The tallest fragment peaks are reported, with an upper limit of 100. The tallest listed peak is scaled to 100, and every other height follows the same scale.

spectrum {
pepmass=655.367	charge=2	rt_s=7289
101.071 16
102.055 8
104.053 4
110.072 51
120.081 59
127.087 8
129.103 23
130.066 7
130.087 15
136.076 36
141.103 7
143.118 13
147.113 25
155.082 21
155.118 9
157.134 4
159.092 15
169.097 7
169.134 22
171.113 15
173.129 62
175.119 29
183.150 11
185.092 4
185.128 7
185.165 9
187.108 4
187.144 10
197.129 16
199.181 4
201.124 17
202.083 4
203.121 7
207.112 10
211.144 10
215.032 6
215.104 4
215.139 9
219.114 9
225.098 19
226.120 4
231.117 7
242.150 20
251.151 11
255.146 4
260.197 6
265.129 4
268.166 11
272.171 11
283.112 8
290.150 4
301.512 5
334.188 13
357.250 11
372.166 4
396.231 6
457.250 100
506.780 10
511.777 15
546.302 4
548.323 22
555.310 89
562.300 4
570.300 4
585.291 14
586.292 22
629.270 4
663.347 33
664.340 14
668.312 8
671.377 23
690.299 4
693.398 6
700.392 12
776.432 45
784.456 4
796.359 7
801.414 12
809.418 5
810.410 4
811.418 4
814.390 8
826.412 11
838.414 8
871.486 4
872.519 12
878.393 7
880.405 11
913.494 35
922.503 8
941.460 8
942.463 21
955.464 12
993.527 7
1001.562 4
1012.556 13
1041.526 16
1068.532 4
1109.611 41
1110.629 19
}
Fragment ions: 175.119 y1 | 272.171 y2 | 548.323 y4 | 663.347 y5 | 776.432 y6 | 913.494 y7 | 457.250 y7^2+ | 1012.556 y8 | 506.780 y8^2+ | 1109.611 y9 | 555.310 y9^2+ | 201.124 b2 | 255.146 y2-NH3 | 546.302 y9-H2O^2+ | 173.129 a2 | 169.134 PV-CO internal | 183.150 IP-CO internal | 197.129 PV internal | 211.144 IP internal | 251.151 HL internal | 334.188 PVH internal | 562.300 PVHLD internal | 110.072 imm(H) | 136.076 imm(Y)
Match: SIPVHLDYLPR - almost certain, 99%
Calculated mass: 1308.7190 Da | Matched intensity: 47% | Backbone bonds with an ion: 8 of 10 | Protein: Lysine-specific demethylase 5B (KDM5B, Q5F3R2) | Position in protein: 1023-1033 | Residues the ladder does not order: S1-I2, Y8-L9

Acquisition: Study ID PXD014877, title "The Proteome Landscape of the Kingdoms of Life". Sample details: organism: Gallus gallus; fraction: high-pH fraction 7. Digestion protease: trypsin. Instrument = Q Exactive; fragmentation = HCD.